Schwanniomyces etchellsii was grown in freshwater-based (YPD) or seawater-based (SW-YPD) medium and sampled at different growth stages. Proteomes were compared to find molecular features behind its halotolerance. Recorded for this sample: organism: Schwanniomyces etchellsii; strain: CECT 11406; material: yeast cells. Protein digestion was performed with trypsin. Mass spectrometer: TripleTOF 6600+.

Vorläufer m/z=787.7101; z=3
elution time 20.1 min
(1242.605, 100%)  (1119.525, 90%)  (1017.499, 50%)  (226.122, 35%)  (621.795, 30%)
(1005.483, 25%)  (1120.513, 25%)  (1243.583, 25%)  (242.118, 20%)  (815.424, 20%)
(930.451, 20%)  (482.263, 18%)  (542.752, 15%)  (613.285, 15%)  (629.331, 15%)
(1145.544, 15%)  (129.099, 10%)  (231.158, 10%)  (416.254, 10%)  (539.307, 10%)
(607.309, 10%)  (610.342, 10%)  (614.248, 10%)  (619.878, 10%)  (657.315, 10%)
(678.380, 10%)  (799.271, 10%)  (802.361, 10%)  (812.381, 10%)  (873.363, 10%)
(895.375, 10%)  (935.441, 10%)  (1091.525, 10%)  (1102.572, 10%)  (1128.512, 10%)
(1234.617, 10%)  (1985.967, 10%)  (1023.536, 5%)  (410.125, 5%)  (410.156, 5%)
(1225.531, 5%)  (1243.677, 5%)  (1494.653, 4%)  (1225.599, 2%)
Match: FVHVSSYNANPQSDSVFYATK, probability 90%
Mods: none
Theoretical neutral mass: 2360.1073 Da
Explained intensity: 55%
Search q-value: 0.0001
Precursor neutral mass: 2360.108 Da
Stretches of unproven order: F1-A9, S15-V16, Y18-K21
What each peak is:
482.263,y4
613.285,y11-17^2
621.795,y11^2
629.331,y5
815.424,y7
930.451,y8
1005.483,b9
1017.499,y9
1091.525,a10
1119.525,b10
1128.512,y10-17
1145.544,y10
1242.605,y11